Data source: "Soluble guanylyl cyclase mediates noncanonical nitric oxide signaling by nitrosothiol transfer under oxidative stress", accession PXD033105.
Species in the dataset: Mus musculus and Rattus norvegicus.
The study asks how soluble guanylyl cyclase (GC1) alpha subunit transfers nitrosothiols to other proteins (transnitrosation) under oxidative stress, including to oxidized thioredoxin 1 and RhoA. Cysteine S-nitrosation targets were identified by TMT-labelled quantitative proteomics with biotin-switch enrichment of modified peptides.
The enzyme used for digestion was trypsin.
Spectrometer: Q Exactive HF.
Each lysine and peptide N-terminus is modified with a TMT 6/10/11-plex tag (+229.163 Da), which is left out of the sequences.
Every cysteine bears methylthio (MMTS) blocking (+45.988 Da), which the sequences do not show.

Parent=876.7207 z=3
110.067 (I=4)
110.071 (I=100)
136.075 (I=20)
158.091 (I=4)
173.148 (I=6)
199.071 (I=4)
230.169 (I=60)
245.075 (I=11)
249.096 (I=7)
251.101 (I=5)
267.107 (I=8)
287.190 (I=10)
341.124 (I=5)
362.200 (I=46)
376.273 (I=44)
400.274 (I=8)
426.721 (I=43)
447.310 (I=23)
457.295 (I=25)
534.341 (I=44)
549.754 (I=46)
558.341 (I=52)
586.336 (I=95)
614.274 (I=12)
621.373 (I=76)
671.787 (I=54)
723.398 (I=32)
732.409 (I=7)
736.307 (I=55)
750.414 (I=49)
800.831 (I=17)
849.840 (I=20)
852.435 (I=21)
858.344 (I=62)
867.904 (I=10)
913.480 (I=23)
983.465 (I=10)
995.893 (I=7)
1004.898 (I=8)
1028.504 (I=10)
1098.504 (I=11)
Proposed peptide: GLGEHEMDEDEEDYESSAK - 0.99
Error: -7.0 ppm; Matched intensity: 93%; Backbone bonds with an ion: 17 of 18; Observed mass: 2627.140 Da
Annotated peaks:
- 110.071: immonium H
- 136.075: immonium Y
- 230.169: intact tag
- 245.075: int DE
- 249.096: int EH-H2O
- 267.107: int EH
- 287.190: b1
- 362.200: b5++
- 376.273: y1
- 400.274: b2
- 426.721: b6++
- 447.310: y2
- 457.295: b3
- 534.341: y3
- 549.754: b8++
- 558.341: a4
- 586.336: b4
- 614.274: b9++
- 621.373: y4
- 671.787: b10++
- 723.398: b5
- 732.409: y5-H2O
- 736.307: b11++
- 750.414: y5
- 800.831: b12++
- 852.435: b6
- 858.344: b13++
- 913.480: y6
- 1028.504: y7
- 1098.504: b8